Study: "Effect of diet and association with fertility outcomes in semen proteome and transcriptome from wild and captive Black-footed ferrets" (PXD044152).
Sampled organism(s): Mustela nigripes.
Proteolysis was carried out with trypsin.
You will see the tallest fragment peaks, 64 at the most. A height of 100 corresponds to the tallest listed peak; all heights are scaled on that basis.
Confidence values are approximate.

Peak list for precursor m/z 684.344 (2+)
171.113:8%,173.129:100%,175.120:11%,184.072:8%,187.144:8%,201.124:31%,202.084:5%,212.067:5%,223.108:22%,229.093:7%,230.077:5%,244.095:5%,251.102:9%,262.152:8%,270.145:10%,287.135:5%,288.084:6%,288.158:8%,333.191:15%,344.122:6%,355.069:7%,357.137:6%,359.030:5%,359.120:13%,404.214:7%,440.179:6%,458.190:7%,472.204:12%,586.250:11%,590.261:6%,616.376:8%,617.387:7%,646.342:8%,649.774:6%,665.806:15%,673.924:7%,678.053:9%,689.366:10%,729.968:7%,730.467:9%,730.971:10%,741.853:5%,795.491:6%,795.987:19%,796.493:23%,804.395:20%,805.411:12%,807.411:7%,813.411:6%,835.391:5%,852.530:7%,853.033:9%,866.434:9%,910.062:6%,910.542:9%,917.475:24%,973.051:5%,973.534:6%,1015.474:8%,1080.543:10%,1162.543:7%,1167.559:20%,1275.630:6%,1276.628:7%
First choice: SISYIDENIWK
Confidence: 99%
Chemical formula: C63H94N14O20
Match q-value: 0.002
Protein: Titin isoform X1 (LOC101684593, A0A8U0S5D8)
Location: 3282-3292
Precursor neutral mass: 1366.673 Da
Order not shown by the fragments: S1-I2, E7-I9, W10-K11
Ions assigned: 333.191 [y2], 689.366 [y5], 804.395 [y6], 917.475 [y7], 1080.543 [y8], 1167.559 [y9], 201.124 [b2], 288.158 [b3], 270.145 [b3-H2O], 173.129 [a2], 359.120 [internal-DEN], 472.204 [internal-IDEN]